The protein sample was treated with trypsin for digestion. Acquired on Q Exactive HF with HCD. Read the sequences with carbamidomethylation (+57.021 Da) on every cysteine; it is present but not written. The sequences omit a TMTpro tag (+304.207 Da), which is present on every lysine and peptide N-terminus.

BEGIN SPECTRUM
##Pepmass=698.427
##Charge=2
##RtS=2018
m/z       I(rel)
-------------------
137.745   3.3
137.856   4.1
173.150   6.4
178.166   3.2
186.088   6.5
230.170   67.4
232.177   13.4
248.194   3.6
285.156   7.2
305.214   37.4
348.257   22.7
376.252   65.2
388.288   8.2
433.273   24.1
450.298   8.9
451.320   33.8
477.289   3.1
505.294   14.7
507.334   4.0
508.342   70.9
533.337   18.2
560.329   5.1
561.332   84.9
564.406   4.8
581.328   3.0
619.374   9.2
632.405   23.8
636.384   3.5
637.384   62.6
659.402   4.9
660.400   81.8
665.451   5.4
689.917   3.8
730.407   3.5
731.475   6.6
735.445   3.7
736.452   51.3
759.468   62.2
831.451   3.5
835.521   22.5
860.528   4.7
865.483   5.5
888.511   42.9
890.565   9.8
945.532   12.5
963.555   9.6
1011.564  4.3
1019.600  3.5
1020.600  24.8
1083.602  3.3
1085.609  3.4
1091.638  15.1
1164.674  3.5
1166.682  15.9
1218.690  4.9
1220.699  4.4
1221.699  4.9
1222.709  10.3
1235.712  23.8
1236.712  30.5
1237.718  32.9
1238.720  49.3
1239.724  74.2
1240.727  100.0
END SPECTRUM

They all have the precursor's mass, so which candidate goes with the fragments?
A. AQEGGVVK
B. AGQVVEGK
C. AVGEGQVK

Answer: B
Count of matched b and y ions: 4 for A, 13 for B and 4 for C.

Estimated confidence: 99%
What each peak is: b3 at 561.33; b4 at 660.40; y2 at 508.34; b1 at 376.25; y3 at 637.38; b5 at 759.47; y4 at 736.45; b6 at 888.51; whole tag at 305.21; y1 at 451.32; y7 at 1020.60; b2 at 433.27; a4 at 632.41; a1 at 348.26; y5 at 835.52; a3 at 533.34; b7 at 945.53; y3-H2O at 619.37; internal GQV at 285.16; a5 at 731.48; internal GQ at 186.09; prec-NH3++ at 689.92